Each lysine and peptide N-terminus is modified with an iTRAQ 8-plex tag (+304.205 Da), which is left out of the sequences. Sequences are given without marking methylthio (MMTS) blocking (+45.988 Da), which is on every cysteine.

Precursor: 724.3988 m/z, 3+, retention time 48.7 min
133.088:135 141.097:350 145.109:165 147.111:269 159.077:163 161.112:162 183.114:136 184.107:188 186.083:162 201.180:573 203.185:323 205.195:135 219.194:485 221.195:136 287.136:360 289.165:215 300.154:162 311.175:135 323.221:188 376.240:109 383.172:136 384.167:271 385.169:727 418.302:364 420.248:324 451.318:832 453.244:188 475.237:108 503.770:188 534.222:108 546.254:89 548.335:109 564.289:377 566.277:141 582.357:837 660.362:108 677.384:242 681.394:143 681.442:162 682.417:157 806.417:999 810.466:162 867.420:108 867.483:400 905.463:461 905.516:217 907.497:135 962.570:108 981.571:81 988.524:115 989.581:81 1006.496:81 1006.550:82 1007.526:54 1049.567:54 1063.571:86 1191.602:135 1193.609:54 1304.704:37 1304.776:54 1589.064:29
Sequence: DGSLEVTGQLGEVMK
Chance of being right: 0.99
Formula: C79[13C]14H159N23[15N]2O31S | Precursor error: -0.9 ppm | Matched intensity: 38% | Bond coverage: 11 of 14 | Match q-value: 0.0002 | Residues whose order the peaks leave open: G2-S3, V6-T7, E12-V13
Ion assignments:
  451.318 y1
  582.357 y2
  810.466 y4
  867.483 y5
  420.248 b1
  564.289 b3
  677.384 b4
  806.417 b5
  1006.550 b7
  1063.571 b8
  1191.602 b9
  1304.704 b10
  962.570 y6-H2O
  988.524 b7-H2O
  287.136 int TGQ
  300.154 int LGE

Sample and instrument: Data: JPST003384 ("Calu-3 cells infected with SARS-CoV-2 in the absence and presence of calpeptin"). Source species: Homo sapiens. The study examines how the proteome of the human lung adenocarcinoma cell line Calu-3 changes on SARS-CoV-2 infection. Infection was done with and without calpeptin, a cysteine protease inhibitor that acts on the viral protease Mpro and on host cathepsin L and calpain. Each sample was fractionated, apparently by cation exchange, and the fractions were analysed by LC-MS/MS. Conditions of this sample: strain: Calu-3; material: cells. Cleavage enzyme: trypsin. Spectra were acquired on TripleTOF 5600.